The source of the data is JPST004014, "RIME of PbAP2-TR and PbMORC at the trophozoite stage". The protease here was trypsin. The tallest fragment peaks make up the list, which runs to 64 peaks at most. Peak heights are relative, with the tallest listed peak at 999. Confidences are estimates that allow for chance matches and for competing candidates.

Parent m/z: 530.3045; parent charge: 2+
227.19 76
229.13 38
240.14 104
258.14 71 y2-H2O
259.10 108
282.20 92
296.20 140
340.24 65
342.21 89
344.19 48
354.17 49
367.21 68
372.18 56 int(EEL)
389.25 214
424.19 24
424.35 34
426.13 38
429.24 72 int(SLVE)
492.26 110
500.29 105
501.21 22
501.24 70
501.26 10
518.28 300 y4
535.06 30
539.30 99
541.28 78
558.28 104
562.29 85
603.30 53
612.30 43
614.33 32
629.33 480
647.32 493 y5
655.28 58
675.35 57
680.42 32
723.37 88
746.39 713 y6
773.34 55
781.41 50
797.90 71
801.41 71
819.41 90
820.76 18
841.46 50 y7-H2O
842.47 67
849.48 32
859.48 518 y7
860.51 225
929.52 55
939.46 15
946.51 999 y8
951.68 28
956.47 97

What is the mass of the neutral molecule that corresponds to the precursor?
Subtract 1.00728 from the m/z and multiply the result by 2: 1058.594 Da.

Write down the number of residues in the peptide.
The peptide is 9 residues long.

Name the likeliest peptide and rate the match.
ISLVEELEK
Confidence in the match: 99%

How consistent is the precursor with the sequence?
Theoretical m/z 530.3002; mass error +8.0 ppm.